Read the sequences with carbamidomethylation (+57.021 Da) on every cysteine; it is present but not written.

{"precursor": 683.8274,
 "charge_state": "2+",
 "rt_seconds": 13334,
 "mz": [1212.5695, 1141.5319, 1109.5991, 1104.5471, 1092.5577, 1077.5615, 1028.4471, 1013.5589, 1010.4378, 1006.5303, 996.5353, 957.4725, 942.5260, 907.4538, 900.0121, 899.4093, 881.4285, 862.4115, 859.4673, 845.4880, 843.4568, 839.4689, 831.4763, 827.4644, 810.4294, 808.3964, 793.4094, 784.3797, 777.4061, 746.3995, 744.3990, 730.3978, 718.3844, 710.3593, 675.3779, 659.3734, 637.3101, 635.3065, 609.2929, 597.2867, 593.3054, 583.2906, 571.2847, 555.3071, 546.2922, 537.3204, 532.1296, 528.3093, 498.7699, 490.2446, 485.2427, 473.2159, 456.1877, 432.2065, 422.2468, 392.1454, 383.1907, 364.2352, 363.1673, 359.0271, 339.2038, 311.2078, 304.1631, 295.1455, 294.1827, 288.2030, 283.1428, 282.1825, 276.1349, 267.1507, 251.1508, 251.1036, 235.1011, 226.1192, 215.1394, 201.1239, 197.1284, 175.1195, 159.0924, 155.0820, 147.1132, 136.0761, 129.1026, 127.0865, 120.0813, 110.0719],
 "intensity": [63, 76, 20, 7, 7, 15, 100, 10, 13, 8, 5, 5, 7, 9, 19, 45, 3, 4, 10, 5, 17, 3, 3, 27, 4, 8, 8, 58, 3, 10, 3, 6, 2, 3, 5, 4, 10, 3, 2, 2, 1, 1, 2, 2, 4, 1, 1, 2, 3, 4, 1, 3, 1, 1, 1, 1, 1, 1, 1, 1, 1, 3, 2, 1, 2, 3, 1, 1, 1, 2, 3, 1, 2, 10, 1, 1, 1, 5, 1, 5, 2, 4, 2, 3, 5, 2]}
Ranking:
  GPALEDFFWER - 0.99
Theoretical neutral mass: 1365.6354 Da
Cleavages seen: 9 of 10
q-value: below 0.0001
From protein: Cation-transporting ATPase, putative (BN1205_009870, B9QI36)
Location: 1009-1019
Taxon: Toxoplasma gondii
Observed mass: 1365.640 Da
Assignments: immonium F 120.0813 | a2 127.0865 | b2 155.0820 | immonium W 159.0924 | y1 175.1195 | b3 226.1192 | int(FF-28) 267.1507 | int(PAL) 282.1825 | int(FF) 295.1455 | y2 304.1631 | a4 311.2078 | b4 339.2038 | int(EDF) 392.1454 | y3-17 473.2159 | y3 490.2446 | y4 637.3101 | y5 784.3797 | y6 899.4093 | y7-18 1010.4378 | y7 1028.4471 | y8 1141.5319 | y9 1212.5695
Apparently also in the isolation window: YSVFFQSLAVVEQEM(ox)KK/3 at m/z 683.69, with y1 147.1132 | b2 251.1036 | y3 422.2468 | y7 907.4538 | y8 1006.5303 | y9 1077.5615

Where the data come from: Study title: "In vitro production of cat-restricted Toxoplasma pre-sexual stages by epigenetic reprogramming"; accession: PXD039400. Organisms in this study: Homo sapiens and Toxoplasma gondii RH. Experimental condition: strain: RH AP2XII-1 mAID / AP2XI-2 mAID; material: infected human foreskin fibroblast cells; genotype: AP2XII-1 and AP2XI-2 conditional double knockdown (auxin-inducible degron); treatment: indole-3-acetic acid (AP2 depletion); time: 48 h; medium: DMEM with 10% fetal bovine serum. The proteins had been digested by trypsin. The instrument in this experiment was Q Exactive HF.